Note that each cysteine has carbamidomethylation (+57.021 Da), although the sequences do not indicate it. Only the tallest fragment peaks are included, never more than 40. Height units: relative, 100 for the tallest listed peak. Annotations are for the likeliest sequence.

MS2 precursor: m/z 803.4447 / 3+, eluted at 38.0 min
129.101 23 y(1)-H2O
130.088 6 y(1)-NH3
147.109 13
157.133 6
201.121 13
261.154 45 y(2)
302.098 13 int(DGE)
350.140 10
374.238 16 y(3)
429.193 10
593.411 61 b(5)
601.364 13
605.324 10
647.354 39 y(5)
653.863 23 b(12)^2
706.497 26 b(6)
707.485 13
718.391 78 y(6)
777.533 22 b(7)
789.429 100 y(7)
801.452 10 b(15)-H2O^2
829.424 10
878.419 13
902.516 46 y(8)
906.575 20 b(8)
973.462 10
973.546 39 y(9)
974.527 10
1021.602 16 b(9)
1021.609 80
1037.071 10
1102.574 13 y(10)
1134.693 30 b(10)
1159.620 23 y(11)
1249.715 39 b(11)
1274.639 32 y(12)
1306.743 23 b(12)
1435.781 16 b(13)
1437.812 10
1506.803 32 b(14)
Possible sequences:
- RPLLILAEDIDGEALAACILNK: 0.99
PTMs: only the fixed ones; Error: -0.9 ppm; Explained intensity: 78%; Backbone bonds with an ion: 15 of 21; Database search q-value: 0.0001; Residues whose order the peaks leave open: R1-I5, C18-I19, N21-K22

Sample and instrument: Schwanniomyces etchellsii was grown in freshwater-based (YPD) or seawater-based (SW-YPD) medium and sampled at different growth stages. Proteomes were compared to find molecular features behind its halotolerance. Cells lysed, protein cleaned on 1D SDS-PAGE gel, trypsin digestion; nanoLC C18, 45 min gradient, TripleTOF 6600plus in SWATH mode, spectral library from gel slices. The sample: organism: Schwanniomyces etchellsii; strain: CECT 11406; material: yeast cells. Proteins were proteolysed with trypsin. Note that the instrument was TripleTOF 6600+.